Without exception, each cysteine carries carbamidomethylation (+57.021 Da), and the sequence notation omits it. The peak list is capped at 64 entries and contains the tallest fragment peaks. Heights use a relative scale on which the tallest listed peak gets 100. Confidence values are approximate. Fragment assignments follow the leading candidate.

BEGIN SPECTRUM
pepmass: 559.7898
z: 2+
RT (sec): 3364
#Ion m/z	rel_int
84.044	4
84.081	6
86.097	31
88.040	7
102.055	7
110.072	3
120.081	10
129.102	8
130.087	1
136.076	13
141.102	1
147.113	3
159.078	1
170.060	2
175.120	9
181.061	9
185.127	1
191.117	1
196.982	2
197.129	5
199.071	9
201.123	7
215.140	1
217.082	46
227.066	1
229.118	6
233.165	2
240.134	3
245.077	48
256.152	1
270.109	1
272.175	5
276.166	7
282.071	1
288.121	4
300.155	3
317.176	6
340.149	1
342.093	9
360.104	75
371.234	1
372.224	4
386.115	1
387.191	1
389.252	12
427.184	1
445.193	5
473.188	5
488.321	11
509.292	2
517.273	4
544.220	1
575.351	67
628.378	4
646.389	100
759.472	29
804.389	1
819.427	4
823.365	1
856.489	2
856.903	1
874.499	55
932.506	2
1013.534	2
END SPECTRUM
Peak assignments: 84.04: imm. E-H2O, 86.10: imm. L/I, 88.04: a1, 102.06: imm. E, 159.08: int AS, 175.12: y1, 185.13: int LA, 197.13: int LT-H2O, 201.12: int DL-CO, 215.14: int LT, 217.08: a2, 227.07: b2-H2O, 229.12: int DL, 245.08: b2, 276.17: y2, 300.16: int DLA, 342.09: b3-H2O, 360.10: b3, 372.22: y3-NH3, 389.25: y3, 445.19: a4, 473.19: b4, 488.32: y4, 544.22: b5, 575.35: y5, 628.38: y6-H2O, 646.39: y6, 759.47: y7, 856.49: y8-H2O, 874.50: y8
Assignment: DEDLASVLTR
Estimated confidence: 99%
Modifications: none
Chemical formula: C46H79N13O19
Theoretical neutral mass: 1117.5615 Da
Mass error: +3.2 ppm
Intensity explained: 83%
Bonds covered: 8 of 9
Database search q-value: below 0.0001
Source protein: RNA helicase (SMACR_05246, A0A8S8ZUH8)
Position in protein: 526-535
Taxon: Sordaria macrospora

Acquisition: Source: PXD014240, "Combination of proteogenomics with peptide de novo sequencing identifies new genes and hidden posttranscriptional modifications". Taxonomy: Sordaria macrospora. The sample: strain: R19027 (wild type); genotype: wild type; genome: PRJNA391581; material: mycelium; time: 7 days; medium: BMM liquid medium; method: trypsin digestion, pH 8. Proteins were proteolysed with trypsin.